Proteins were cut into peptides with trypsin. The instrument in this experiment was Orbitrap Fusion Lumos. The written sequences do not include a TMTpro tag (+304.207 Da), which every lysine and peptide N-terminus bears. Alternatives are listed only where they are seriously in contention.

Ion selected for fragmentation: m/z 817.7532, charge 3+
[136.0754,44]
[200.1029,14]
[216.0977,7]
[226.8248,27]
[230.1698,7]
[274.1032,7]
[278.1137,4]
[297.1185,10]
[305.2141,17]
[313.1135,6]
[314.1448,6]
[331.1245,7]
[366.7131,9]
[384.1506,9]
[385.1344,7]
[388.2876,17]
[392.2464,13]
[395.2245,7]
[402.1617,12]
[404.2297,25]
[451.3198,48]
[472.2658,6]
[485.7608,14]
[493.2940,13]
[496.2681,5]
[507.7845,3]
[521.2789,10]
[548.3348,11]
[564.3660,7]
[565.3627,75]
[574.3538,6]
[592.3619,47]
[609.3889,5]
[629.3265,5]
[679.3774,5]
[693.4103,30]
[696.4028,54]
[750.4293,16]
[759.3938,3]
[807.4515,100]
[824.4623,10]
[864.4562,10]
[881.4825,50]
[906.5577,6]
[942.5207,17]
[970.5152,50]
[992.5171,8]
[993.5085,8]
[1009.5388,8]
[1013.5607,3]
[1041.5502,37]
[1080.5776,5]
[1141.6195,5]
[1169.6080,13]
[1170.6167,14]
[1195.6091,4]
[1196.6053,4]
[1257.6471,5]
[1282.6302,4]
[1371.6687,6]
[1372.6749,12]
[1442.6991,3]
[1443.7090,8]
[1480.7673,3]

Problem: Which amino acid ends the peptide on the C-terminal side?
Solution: Lysine [K].

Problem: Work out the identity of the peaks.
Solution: 136.0754 is imm Y | 200.1029 is int AQ | 216.0977 is int QS | 274.1032 is int SDA | 278.1137 is int GGY | 305.2141 is cleaved tag | 313.1135 is int QSD-H2O | 314.1448 is int QGQ | 331.1245 is int QSD | 392.2464 is b1 | 402.1617 is int AQSD | 451.3198 is y1 | 493.2940 is b2 | 548.3348 is y2-NH3 | 564.3660 is a3 | 565.3627 is y2 | 574.3538 is b3-H2O | 592.3619 is b3 | 679.3774 is y3-NH3 | 693.4103 is b4 | 696.4028 is y3 | 750.4293 is b5 | 807.4515 is b6 | 824.4623 is y4 | 864.4562 is y5-NH3 | 881.4825 is y5 | 942.5207 is a7 | 970.5152 is b7 | 992.5171 is y6-NH3 | 1009.5388 is y6 | 1013.5607 is a8 | 1041.5502 is b8 | 1080.5776 is y7 | 1141.6195 is a9 | 1169.6080 is b9 | 1170.6167 is b9 M+1 | 1195.6091 is y8 | 1196.6053 is y8 M+1 | 1282.6302 is y9 | 1371.6687 is b11 | 1442.6991 is b12

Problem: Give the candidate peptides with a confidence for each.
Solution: STVTGGYAQSDAQGQMNK
P(correct): 99%

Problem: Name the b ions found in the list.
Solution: b1, b2, b3, b4, b5, b6, b7, b8, b9, b11 and b12.

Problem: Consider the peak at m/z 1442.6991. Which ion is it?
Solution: For m/z 1442.6991, the assignment is b12: the first 12 residues (STVTGGYAQSDA), charge 1+.

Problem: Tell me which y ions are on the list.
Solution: y1, y2, y3, y4, y5, y6, y7, y8 and y9.